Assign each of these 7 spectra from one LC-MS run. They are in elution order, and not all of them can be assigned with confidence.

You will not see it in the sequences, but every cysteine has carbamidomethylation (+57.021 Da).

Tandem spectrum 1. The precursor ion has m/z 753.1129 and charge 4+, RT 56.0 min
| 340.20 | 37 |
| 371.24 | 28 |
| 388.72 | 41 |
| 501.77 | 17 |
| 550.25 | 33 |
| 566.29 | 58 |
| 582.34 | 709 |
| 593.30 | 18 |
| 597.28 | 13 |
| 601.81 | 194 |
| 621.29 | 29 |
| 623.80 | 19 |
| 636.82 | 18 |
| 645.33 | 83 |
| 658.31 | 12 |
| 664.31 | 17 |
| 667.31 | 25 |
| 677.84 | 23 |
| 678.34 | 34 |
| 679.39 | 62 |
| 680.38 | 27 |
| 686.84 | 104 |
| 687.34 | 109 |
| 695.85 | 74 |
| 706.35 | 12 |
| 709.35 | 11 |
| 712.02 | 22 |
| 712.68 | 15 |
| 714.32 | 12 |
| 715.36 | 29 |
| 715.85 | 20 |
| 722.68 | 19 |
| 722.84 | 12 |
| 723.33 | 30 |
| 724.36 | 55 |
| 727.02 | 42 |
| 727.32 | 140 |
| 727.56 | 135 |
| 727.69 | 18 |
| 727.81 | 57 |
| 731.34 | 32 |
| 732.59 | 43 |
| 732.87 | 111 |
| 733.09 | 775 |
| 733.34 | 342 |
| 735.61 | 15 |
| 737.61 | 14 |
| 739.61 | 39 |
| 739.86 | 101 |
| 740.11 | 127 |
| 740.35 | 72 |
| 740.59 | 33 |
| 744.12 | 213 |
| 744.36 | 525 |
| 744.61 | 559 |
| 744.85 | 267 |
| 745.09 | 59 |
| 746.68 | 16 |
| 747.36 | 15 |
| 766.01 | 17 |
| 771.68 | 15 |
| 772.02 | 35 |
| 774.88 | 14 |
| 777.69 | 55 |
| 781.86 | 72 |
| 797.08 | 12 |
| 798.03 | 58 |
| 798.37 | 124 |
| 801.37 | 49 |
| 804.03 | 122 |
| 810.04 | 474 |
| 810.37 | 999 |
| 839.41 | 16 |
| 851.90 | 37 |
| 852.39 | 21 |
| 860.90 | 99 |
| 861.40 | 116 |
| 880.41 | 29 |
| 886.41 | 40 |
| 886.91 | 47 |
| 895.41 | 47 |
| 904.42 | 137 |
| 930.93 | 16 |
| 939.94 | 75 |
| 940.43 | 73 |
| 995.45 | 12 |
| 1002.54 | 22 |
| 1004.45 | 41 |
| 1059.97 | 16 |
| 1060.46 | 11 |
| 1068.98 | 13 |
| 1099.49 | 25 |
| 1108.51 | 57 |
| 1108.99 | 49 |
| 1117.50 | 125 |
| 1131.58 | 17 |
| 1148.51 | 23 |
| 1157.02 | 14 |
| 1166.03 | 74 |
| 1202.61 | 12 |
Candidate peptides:
- RTLPNPPPEEASTGTQSTYSTM(+15.99)GTASRR (firm, 99%)
Mods: oxidation on M22; Formula: C123H201N39O47S; Bond coverage: 14 of 27; Organism: Mus musculus; Precursor neutral mass: 3008.422 Da
Peak identities:
623.80	y11 2+
667.31	y12 2+
731.34	y13 2+
781.86	y14 2+
810.37	y15 2+
860.90	y16 2+
904.42	y17 2+
939.94	y18 2+
1004.45	y19 2+
1068.98	y20 2+
1117.50	y21 2+
1166.03	y22 2+
777.69	y22 3+
810.04	y23 3+
880.41	y25 3+
371.24	b3
582.34	b5
679.39	b6
340.20	b6 2+
388.72	b7 2+
1002.54	b9
501.77	b9 2+
1131.58	b10
566.29	b10 2+
1202.61	b11
601.81	b11 2+
645.33	b12 2+
695.85	b13 2+
724.36	b14 2+
774.88	b15 2+
658.31	y12-H2O 2+
801.37	y15-H2O 2+
851.90	y16-H2O 2+
852.39	y16-NH3 2+
895.41	y17-H2O 2+
930.93	y18-H2O 2+
995.45	y19-H2O 2+
1059.97	y20-H2O 2+
1060.46	y20-NH3 2+
1108.99	y21-NH3 2+
1157.02	y22-H2O 2+
593.30	b11-NH3 2+
636.82	b12-NH3 2+
686.84	b13-H2O 2+
687.34	b13-NH3 2+
715.36	b14-H2O 2+
715.85	b14-NH3 2+
550.25	PPPEE internal
621.29	PPPEEA internal
861.40	y16 2+ iso1

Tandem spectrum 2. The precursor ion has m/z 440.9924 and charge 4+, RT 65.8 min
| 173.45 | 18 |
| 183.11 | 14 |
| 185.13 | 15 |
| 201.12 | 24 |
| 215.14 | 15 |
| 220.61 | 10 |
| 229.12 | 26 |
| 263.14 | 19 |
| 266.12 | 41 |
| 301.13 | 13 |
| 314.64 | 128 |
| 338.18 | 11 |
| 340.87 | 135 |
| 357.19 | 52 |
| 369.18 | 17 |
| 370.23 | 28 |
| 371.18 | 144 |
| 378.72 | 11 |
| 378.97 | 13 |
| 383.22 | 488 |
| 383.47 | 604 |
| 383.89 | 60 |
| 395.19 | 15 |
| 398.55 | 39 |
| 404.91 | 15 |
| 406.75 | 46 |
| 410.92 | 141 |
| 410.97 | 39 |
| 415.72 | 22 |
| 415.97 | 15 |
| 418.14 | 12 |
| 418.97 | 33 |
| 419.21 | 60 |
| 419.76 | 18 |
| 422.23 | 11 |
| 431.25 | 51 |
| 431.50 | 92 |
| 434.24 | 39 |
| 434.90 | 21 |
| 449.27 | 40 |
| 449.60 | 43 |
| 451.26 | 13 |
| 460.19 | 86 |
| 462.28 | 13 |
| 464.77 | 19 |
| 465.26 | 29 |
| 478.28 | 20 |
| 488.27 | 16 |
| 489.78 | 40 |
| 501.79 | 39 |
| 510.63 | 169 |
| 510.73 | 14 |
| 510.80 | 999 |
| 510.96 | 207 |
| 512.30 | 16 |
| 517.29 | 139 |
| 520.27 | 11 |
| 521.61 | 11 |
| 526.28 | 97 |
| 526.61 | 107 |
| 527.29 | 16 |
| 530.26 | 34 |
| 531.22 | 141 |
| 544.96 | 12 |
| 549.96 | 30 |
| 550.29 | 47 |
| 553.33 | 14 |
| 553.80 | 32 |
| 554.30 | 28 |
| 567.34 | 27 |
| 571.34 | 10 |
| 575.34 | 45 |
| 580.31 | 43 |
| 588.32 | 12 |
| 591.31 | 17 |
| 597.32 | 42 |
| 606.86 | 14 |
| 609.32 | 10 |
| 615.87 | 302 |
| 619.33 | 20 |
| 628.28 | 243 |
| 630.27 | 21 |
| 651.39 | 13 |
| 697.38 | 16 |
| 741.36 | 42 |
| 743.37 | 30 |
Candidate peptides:
- IADCAPLPAHTPTLRK (good, 90%)
Mods: only the fixed ones; Formula: C77H129N23O22S; Bond coverage: 7 of 15; Organism: Mus musculus; Precursor neutral mass: 1759.940 Da
Peak identities:
462.28	y8 2+
510.80	y9 2+
340.87	y9 3+
567.34	y10 2+
615.87	y11 2+
410.92	y11 3+
651.39	y12 2+
526.28	y14 3+
549.96	y15 3+
185.13	b2
460.19	b4
531.22	b5
628.28	b6
741.36	b7
501.79	y9-H2O 2+
606.86	y11-H2O 2+
418.14	ADCA internal
526.61	y14 3+ iso1
550.29	y15 3+ iso1

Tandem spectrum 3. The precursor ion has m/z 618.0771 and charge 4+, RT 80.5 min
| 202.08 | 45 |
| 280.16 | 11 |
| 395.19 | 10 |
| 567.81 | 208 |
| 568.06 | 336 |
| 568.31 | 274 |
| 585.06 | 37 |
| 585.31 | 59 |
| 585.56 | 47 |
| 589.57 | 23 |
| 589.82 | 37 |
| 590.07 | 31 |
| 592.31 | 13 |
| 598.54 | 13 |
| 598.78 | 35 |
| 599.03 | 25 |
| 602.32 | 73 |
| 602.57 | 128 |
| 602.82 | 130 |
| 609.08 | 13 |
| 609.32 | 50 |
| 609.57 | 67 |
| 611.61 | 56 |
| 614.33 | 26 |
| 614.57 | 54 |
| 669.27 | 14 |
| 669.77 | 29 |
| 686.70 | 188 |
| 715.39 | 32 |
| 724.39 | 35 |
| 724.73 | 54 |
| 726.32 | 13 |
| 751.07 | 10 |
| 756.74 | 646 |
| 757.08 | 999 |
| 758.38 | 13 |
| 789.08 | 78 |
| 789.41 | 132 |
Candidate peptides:
- NSPLPYRPDSRPLTPTYAQAPK (tentative, 60%)
Precursor neutral mass: 2468.279 Da
Peak identities:
715.39	y13 2+
686.70	y18 3+
724.39	y19 3+
756.74	y20 3+
567.81	y20 4+
589.57	y21 4+
202.08	b2
585.31	y11-NH3 2+
395.19	b4-NH3
789.41	b14-NH3 2+
568.06	y20 4+ iso1
568.31	y20 4+ iso2
589.82	y21 4+ iso1
590.07	y21 4+ iso2
724.73	y19 3+ iso1
757.08	y20 3+ iso1

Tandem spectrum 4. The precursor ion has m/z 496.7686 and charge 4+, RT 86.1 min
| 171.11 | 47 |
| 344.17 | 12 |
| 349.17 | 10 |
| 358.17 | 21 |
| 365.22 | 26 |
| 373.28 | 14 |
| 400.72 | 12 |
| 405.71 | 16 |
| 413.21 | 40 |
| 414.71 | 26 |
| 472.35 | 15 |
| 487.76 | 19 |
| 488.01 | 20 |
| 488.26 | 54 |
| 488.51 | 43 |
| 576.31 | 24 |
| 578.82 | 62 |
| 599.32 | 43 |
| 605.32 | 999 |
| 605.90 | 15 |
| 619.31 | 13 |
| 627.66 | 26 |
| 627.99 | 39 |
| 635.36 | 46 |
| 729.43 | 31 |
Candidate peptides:
- GISDRDALSKPDPCVILK (good, 90%)
Mods: only the fixed ones; Formula: C85H146N24O28S; Bond coverage: 7 of 17; Organism: Mus musculus; Precursor neutral mass: 1983.045 Da
Peak identities:
373.28	y3
472.35	y4
729.43	y6
365.22	y6 2+
578.82	y10 2+
635.36	y11 2+
576.31	y15 3+
605.32	y16 3+
171.11	b2
358.17	b7 2+
414.71	b8 2+
349.17	b7-H2O 2+
405.71	b8-H2O 2+
619.31	b12-H2O 2+

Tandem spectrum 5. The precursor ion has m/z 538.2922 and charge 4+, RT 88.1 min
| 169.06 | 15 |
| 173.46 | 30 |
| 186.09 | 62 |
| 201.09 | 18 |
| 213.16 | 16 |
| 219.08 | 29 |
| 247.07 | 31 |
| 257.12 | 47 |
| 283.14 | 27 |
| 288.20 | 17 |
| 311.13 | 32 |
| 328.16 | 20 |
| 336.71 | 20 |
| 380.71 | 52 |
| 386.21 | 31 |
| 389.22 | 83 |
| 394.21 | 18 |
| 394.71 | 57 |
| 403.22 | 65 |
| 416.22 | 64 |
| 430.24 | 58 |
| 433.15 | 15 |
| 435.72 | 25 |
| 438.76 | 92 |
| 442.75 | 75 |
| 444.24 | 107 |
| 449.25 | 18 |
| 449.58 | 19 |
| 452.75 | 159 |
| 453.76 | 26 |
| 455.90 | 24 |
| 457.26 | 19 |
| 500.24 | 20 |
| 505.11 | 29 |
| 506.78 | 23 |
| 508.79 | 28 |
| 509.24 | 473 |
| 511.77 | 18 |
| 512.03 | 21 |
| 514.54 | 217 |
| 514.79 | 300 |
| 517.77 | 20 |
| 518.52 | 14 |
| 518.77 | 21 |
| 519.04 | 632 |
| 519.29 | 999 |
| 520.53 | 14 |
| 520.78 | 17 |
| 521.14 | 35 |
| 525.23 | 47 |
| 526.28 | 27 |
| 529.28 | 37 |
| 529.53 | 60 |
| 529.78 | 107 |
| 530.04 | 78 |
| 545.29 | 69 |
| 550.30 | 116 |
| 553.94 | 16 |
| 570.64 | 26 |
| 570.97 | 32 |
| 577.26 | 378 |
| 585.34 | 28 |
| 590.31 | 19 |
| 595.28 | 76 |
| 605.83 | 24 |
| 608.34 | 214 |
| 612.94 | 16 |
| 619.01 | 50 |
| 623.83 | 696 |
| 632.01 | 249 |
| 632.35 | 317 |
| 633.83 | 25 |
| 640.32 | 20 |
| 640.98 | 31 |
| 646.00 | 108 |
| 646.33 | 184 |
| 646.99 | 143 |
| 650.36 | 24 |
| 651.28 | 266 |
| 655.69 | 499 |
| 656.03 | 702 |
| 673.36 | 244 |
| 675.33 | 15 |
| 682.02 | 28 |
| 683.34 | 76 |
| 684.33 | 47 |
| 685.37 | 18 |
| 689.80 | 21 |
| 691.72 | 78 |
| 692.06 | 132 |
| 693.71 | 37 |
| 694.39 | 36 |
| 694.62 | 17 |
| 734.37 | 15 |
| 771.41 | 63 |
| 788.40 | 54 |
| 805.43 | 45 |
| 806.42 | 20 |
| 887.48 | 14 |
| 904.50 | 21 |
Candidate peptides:
- ANAALHNIVFSQPDQGLARK (firm, 99%)
Mods: none; Formula: C94H152N30O28; Bond coverage: 11 of 19; Organism: Mus musculus; Precursor neutral mass: 2149.140 Da
Peak identities:
336.71	y6 2+
442.75	y8 2+
506.78	y9 2+
550.30	y10 2+
623.83	y11 2+
416.22	y11 3+
673.36	y12 2+
449.25	y12 3+
570.64	y15 3+
608.34	y16 3+
632.01	y17 3+
655.69	y18 3+
693.71	y19 3+
520.53	y19 4+
186.09	b2
257.12	b3
328.16	b4
805.43	b8
403.22	b8 2+
904.50	b9
452.75	b9 2+
526.28	b10 2+
633.83	b12 2+
169.06	b2-NH3
311.13	b4-NH3
675.33	b7-NH3
788.40	b8-NH3
394.21	b8-H2O 2+
394.71	b8-NH3 2+
887.48	b9-NH3
444.24	b9-NH3 2+
517.77	b10-NH3 2+
449.58	y12 3+ iso1
520.78	y19 4+ iso1
570.97	y15 3+ iso1
632.35	y17 3+ iso1
656.03	y18 3+ iso1

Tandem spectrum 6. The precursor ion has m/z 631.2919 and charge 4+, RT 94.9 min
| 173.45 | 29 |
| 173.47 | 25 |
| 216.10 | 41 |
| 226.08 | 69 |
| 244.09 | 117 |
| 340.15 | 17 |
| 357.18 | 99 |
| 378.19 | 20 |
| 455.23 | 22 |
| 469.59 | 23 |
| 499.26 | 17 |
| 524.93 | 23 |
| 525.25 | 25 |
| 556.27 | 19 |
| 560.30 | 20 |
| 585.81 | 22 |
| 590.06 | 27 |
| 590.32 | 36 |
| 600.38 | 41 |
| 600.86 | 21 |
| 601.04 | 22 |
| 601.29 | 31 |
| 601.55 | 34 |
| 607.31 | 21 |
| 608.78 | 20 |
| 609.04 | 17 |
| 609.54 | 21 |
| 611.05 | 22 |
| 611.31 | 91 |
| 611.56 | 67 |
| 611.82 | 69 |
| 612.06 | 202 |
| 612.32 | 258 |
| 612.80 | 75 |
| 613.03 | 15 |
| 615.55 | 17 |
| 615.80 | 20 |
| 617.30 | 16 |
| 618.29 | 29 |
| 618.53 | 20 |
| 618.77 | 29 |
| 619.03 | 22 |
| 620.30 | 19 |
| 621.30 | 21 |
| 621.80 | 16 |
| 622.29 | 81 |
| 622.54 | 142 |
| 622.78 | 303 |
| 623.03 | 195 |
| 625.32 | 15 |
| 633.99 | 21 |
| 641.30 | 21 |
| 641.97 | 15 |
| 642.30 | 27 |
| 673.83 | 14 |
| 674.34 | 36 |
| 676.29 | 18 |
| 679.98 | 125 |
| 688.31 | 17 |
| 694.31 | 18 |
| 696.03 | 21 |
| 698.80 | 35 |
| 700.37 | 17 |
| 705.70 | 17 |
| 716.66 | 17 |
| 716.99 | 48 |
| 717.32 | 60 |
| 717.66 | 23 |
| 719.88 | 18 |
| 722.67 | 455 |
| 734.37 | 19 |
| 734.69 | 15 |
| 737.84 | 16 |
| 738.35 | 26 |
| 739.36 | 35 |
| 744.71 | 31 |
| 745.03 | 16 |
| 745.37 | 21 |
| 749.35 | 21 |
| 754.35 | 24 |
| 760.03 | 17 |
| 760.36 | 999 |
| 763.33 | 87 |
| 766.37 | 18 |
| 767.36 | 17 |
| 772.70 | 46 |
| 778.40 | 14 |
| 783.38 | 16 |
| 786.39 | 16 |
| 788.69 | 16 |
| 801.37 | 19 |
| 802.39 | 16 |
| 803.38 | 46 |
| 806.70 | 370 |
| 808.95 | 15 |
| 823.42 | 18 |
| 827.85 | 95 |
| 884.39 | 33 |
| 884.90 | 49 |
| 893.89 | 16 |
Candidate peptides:
- NEIQNRLEEDQEDMNELM(+15.99)KK (fair, 65%)
- NEIQNRLEEDQEDM(+15.99)NELMKK (speculative, 30%)
Organism: Mus musculus; Precursor neutral mass: 2521.138 Da
Peak identities (top candidate):
455.23	y7 2+
641.30	y10 2+
698.80	y11 2+
763.33	y12 2+
827.85	y13 2+
884.39	y14 2+
641.97	y15 3+
679.98	y16 3+
722.67	y17 3+
760.36	y18 3+
803.38	y19 3+
244.09	b2
357.18	b3
378.19	b6 2+
499.26	b8 2+
600.38	y5-CH4SO
226.08	b2-H2O
340.15	b3-NH3
738.35	b6-NH3
216.10	a2
642.30	y15 3+ iso1
884.90	y14 2+ iso1

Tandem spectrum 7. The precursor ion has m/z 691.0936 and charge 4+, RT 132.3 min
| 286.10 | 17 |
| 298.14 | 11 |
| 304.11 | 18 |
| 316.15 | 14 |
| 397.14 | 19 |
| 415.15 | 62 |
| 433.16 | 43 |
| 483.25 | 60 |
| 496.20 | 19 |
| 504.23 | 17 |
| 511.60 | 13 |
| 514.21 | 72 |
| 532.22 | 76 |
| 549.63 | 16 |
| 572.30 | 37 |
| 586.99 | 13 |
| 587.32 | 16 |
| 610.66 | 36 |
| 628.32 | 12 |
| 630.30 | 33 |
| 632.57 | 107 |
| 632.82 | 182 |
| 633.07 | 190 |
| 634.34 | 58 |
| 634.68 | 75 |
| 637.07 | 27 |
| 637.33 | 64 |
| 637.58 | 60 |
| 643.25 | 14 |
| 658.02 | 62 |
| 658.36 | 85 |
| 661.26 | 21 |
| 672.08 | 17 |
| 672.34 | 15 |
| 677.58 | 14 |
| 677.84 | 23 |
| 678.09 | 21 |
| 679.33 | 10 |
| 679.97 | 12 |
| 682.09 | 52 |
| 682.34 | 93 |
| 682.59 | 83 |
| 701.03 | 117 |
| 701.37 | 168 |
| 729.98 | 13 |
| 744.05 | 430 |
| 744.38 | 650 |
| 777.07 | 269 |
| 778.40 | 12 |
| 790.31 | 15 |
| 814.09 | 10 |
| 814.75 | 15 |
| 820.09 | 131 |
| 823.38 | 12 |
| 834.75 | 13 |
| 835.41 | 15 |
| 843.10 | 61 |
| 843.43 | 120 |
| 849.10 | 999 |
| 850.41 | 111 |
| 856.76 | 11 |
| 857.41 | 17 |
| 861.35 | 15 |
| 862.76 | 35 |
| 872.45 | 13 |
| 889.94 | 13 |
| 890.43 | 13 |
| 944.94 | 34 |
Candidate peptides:
- SESEVEEAAAIIAQRPDNPREFFR (good, 90%)
Mods: none; Formula: C119H185N35O41; Bond coverage: 11 of 23; Organism: Mus musculus; Precursor neutral mass: 2760.345 Da
Peak identities:
483.25	y7 2+
511.60	y12 3+
586.99	y14 3+
610.66	y15 3+
634.34	y16 3+
658.02	y17 3+
701.03	y18 3+
744.05	y19 3+
777.07	y20 3+
820.09	y21 3+
849.10	y22 3+
637.07	y22 4+
304.11	b3
433.16	b4
532.22	b5
661.26	b6
790.31	b7
861.35	b8
286.10	b3-H2O
415.15	b4-H2O
514.21	b5-H2O
643.25	b6-H2O
889.94	b17-H2O 2+
890.43	b17-NH3 2+
504.23	a5
298.14	SEV-H2O internal
316.15	SEV internal
587.32	y14 3+ iso1
634.68	y16 3+ iso1
637.33	y22 4+ iso1
637.58	y22 4+ iso2
658.36	y17 3+ iso1
701.37	y18 3+ iso1
744.38	y19 3+ iso1

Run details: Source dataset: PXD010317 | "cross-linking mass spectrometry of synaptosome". Source species: Mus musculus. Conditions of this sample: run type: fraction series; strain: C57BL/6; material: hippocampus; extract: synaptosome fraction; treatment: DSSO cross-linking; fraction: SCX fraction 17. Cleavage enzyme: trypsin. The peptide ions were fragmented by CID; the mass spectrometer was LTQ Orbitrap Elite.